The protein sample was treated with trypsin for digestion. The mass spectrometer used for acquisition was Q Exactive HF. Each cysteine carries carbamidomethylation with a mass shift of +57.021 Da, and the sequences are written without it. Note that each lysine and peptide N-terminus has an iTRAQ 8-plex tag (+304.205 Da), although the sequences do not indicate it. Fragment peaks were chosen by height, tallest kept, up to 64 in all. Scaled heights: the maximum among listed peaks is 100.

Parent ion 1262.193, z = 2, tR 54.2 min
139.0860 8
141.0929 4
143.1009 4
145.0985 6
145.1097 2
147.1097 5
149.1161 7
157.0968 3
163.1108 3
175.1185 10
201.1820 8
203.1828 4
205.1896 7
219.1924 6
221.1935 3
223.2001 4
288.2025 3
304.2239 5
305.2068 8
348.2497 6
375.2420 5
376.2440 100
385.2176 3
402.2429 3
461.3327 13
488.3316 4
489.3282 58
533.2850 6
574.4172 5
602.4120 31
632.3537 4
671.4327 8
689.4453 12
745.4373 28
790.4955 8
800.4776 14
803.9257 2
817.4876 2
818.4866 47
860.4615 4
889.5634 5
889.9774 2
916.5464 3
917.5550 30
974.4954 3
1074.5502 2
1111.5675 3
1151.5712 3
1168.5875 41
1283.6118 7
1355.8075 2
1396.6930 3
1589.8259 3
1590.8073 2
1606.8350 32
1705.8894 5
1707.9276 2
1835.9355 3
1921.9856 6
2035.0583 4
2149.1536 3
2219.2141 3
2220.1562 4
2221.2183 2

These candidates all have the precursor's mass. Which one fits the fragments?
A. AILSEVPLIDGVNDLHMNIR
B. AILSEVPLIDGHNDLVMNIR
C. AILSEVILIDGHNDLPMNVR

Answer B: AILSEVPLIDGHNDLVMNIR. The number of matched b and y ions is 20 for A, 25 for B and 12 for C.

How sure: 99%
What each peak is:
175.1185  y_1
288.2025  y_2
402.2429  y_3
533.2850  y_4
632.3537  y_5
745.4373  y_6
860.4615  y_7
974.4954  y_8
1111.5675  y_9
1168.5875  y_10
1283.6118  y_11
1396.6930  y_12
1606.8350  y_14
803.9257  y_14(2+)
1705.8894  y_15
1921.9856  y_17
2035.0583  y_18
376.2440  b_1
489.3282  b_2
602.4120  b_3
689.4453  b_4
818.4866  b_5
917.5550  b_6
1355.8075  b_10
889.9774  b_14(2+)
385.2176  y_3-NH3
1151.5712  y_10-NH3
1589.8259  y_14-NH3
671.4327  b_4-H2O
800.4776  b_5-H2O
348.2497  a_1
461.3327  a_2
574.4172  a_3
790.4955  a_5
889.5634  a_6